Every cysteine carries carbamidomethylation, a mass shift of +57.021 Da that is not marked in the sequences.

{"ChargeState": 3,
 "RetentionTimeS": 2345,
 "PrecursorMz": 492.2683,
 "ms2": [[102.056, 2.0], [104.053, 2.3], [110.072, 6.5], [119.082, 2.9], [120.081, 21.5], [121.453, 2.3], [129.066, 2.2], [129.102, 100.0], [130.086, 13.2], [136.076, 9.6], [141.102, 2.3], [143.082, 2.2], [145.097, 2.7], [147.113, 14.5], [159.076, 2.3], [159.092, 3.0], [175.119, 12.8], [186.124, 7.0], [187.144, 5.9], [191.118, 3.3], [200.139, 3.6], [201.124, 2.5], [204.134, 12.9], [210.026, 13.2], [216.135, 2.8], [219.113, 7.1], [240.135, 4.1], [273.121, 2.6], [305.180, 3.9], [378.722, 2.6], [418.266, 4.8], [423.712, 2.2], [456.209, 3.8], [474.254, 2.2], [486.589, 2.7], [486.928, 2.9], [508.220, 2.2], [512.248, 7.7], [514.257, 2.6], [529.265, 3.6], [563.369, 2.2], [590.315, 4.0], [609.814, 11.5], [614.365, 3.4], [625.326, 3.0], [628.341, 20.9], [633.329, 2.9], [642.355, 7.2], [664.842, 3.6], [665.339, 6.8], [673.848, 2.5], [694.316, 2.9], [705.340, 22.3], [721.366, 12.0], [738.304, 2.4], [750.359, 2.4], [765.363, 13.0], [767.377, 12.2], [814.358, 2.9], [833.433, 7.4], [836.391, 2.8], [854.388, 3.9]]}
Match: KQTGNIKDGDLTGK 99%
Modifications: none | Formula: C61H107N19O23 | Precursor error: +2.9 ppm | Intensity explained: 60% | Cleavages seen: 10 of 13 | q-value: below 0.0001 | Source protein: Apolipophorins (apolpp, Q9V496) | Residues: 1774-1787 | Observed mass: 1473.783 Da
Peak labels:
120.081  b2-H2O++
129.102  y1-H2O
130.086  y1-NH3
147.113  y1
186.124  y2-H2O
201.124  y4-NH3++
204.134  y2
240.135  b2-NH3
273.121  internal TGN
305.180  y3
418.266  y4
486.589  precursor-NH3+++
486.928  precursor-NH3+++ isotope
512.248  b5-NH3
529.265  b5
590.315  y6
609.814  y12++
614.365  a6
625.326  b6-NH3
642.355  b6
664.842  b13++
665.339  y13-NH3++
673.848  y13++
705.340  y7
833.433  y8

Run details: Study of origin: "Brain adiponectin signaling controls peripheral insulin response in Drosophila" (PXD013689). The specimen is from Drosophila melanogaster. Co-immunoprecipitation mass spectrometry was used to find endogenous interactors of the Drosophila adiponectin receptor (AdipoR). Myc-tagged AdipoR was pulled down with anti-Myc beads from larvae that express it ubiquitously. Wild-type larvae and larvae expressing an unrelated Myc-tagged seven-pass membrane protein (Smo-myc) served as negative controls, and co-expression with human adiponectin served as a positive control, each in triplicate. The sample: material: whole larvae lysate; extract: anti-Myc immunoprecipitation. Enzyme used for proteolysis: trypsin. Spectra were acquired on Q Exactive.